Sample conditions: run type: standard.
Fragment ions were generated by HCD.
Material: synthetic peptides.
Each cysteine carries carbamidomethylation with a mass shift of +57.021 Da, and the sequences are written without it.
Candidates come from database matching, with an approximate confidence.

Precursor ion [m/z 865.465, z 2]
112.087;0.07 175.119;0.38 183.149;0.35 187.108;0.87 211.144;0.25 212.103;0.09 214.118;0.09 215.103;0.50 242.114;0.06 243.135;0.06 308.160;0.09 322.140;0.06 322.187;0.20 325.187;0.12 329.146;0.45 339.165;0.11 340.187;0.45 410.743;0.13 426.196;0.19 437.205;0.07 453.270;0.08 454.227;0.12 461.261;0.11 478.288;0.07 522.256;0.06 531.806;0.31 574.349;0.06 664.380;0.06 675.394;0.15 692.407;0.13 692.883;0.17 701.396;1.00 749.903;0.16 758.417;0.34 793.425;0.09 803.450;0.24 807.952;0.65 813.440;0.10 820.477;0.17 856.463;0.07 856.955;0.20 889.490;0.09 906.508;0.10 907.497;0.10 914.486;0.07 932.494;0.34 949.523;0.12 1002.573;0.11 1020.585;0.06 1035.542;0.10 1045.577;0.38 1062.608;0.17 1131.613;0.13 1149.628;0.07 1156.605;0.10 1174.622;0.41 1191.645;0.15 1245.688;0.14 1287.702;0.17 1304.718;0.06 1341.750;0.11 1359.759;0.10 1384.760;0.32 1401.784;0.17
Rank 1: DVNPLELEQTIRFR [confident, 99%]
Elemental formula: C76H124N22O24; Calculated mass: 1728.9159 Da; Observed mass: 1728.915 Da; Order not shown by the fragments: Q9-I11
Identified fragments:
112.087;0.07(imm. R-NH3) 175.119;0.38(y1) 183.149;0.35(internal PL-CO) 187.108;0.87(a2) 211.144;0.25(internal PL) 212.103;0.09(internal NP) 214.118;0.09(internal VN) 215.103;0.50(b2) 242.114;0.06(none) 243.135;0.06(internal LE) 308.160;0.09(none) 322.140;0.06(none) 322.187;0.20(y2) 325.187;0.12(internal NPL) 329.146;0.45(b3) 339.165;0.11(none) 340.187;0.45(internal PLE) 410.743;0.13(none) 426.196;0.19(b4) 437.205;0.07(none) 453.270;0.08(internal PLEL) 454.227;0.12(internal NPLE) 461.261;0.11(y3-NH3) 478.288;0.07(y3) 522.256;0.06(b5-NH3) 531.806;0.31(y8^2) 574.349;0.06(y4-NH3) 664.380;0.06(none) 675.394;0.15(y5-NH3) 692.407;0.13(none) 692.883;0.17(y11-NH3^2) 701.396;1.00(y11^2) 749.903;0.16(y12-NH3^2) 758.417;0.34(y12^2) 793.425;0.09(none) 803.450;0.24(y6-NH3) 807.952;0.65(y13^2) 813.440;0.10(none) 820.477;0.17(y6) 856.463;0.07(prec-H2O^2) 856.955;0.20(prec-NH3^2) 889.490;0.09(none) 906.508;0.10(none) 907.497;0.10(none) 914.486;0.07(none) 932.494;0.34(y7-NH3) 949.523;0.12(y7) 1002.573;0.11(none) 1020.585;0.06(none) 1035.542;0.10(none) 1045.577;0.38(y8-NH3) 1062.608;0.17(y8) 1131.613;0.13(none) 1149.628;0.07(none) 1156.605;0.10(none) 1174.622;0.41(y9-NH3) 1191.645;0.15(y9) 1245.688;0.14(none) 1287.702;0.17(y10-NH3) 1304.718;0.06(none) 1341.750;0.11(none) 1359.759;0.10(none) 1384.760;0.32(y11-NH3) 1401.784;0.17(y11)